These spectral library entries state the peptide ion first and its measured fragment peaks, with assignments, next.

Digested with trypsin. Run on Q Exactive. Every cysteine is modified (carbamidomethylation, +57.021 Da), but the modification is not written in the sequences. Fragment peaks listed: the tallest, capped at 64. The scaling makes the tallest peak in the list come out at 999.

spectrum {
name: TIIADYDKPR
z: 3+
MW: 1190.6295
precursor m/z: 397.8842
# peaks
950.731,25
864.427,225 (y7)
793.383,268 (y6)
678.358,411 (y5)
656.446,63
583.265,116
557.374,45
519.269,236
515.296,131 (y4)
499.298,136
492.242,28
486.291,24
452.225,24 (b8-NH3^2)
432.713,42 (y7^2)
400.266,396 (y3)
389.239,32
385.257,23
366.175,26
300.155,30 (internal-IAD)
283.236,118
276.155,24
272.172,143 (y2)
261.123,25
260.197,38
258.144,65
255.146,74 (y2-NH3)
251.103,66
246.126,62
240.134,37
237.134,92
226.118,53
215.139,110 (b2)
211.144,25
209.140,59
199.180,99
197.129,32 (b2-H2O)
187.144,999 (a2)
186.123,29
185.165,146
185.128,83 (internal-IA)
183.149,84
175.120,188 (y1)
173.128,26
169.134,45
159.077,27
158.092,31 (y1-NH3)
157.134,163 (internal-IA-CO)
156.076,112
147.113,180
147.044,39
143.118,71
141.102,88
141.066,26
136.076,198 (immonium Y)
133.043,62
130.086,195
129.102,596
127.050,54
120.081,168
116.017,26
115.087,35
110.072,198
102.055,35
101.072,183
}
Probability: 99%